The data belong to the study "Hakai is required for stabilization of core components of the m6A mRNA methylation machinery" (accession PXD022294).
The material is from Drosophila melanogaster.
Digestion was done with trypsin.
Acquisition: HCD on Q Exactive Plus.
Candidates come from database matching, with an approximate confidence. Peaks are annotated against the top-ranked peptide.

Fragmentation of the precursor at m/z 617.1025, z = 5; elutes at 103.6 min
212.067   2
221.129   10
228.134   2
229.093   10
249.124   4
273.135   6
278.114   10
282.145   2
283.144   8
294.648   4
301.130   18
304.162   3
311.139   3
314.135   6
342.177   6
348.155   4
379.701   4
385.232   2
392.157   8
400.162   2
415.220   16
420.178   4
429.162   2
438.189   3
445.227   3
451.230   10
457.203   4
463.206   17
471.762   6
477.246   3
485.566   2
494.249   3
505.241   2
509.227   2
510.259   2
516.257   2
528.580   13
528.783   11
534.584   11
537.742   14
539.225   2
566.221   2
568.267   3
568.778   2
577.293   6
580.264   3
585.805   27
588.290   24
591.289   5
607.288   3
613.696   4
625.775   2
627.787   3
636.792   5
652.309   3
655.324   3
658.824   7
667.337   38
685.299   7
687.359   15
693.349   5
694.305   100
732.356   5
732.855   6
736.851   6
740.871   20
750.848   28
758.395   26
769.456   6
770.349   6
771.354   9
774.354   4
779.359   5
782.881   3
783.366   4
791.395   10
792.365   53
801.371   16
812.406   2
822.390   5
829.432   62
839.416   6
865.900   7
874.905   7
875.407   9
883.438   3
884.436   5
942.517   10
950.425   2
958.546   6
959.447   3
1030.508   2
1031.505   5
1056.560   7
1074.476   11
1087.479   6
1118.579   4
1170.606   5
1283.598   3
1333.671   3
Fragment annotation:
mz,ion
221.129,internal TF-CO
228.134,internal NI
229.093,internal NN
249.124,internal TF
273.135,a2
278.114,internal YN
283.144,internal FY-CO
294.648,y4^2+
301.130,b2
304.162,y2
311.139,internal FY
314.135,internal DPT
342.177,internal NNI
379.701,y6^2+
392.157,internal YNN
415.220,y7^2+
420.178,b3-H2O
429.162,internal DPTD
438.189,b3
445.227,y11^3+
451.230,y3
463.206,b12^3+
471.762,y8^2+
494.249,y12^3+
505.241,internal YNNI
509.227,b4
528.783,y9^2+
534.584,b14^3+
537.742,b9^2+
539.225,internal FYNN
577.293,y10-NH3^2+
580.264,b5
585.805,y10^2+
588.290,y4
613.696,precursor-NH3^5+
627.787,b11-H2O^2+
636.792,b11^2+
658.824,y11-NH3^2+
667.337,y11^2+
685.299,b12-H2O^2+
687.359,y5
693.349,b6
694.305,b12^2+
732.356,y12-NH3^2+
732.855,y12-NH3^2+ M+1
740.871,y12^2+
750.848,b13^2+
758.395,y6
782.881,y13-NH3^2+
791.395,y13^2+
792.365,b14-H2O^2+
801.371,b14^2+
812.406,y7-NH3
822.390,b7
829.432,y7
839.416,y14-NH3^2+
865.900,b15-H2O^2+
874.905,b15^2+
875.407,b15^2+ M+1
942.517,y8
959.447,b8
1056.560,y9
1074.476,b9
1170.606,y10
1333.671,y11
What it could be:
  HYHAAIEHDPTDITFYNNIAAVHFER, very high
Elemental formula: C140H197N39O41
Monoisotopic mass: 3080.4529 Da
Explained intensity: 84%
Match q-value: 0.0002
Protein match: Stress-induced-phosphoprotein 1 (Stip1, Q9VPN5)
Residues: 197-222
Organism: Drosophila melanogaster
Measured neutral mass: 3080.476 Da